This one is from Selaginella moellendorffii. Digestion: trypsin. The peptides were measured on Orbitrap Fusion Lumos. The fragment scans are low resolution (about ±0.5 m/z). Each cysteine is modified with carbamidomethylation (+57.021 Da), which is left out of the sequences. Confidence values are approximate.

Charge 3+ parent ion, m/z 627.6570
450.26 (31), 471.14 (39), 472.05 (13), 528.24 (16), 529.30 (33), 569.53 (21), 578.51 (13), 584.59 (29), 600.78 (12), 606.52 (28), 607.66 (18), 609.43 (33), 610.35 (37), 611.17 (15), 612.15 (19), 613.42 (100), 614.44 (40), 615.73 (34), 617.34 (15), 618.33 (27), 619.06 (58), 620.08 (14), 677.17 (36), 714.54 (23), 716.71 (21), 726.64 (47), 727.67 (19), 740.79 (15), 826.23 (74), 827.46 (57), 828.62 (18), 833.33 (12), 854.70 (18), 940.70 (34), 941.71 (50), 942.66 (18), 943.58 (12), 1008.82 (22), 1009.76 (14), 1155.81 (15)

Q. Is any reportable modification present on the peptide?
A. Yes. The peptide carries the following: oxidation on M15.

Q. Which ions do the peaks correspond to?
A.
450.26 y3
471.14 b9^2
528.24 y8^2
529.30 b5
569.53 b11-18^2 or b6-17
578.51 b11^2
584.59 y9^2
613.42 y4
614.44 y4 13C
677.17 y11^2
714.54 b7
716.71 b13^2
726.64 y5 or y12^2
826.23 y14^2
854.70 y6
940.70 b9
941.71 y7
942.66 y7 13C
1155.81 b11

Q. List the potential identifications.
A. TEAQVGQLISQLYQM(ox)R (confidence 0.99)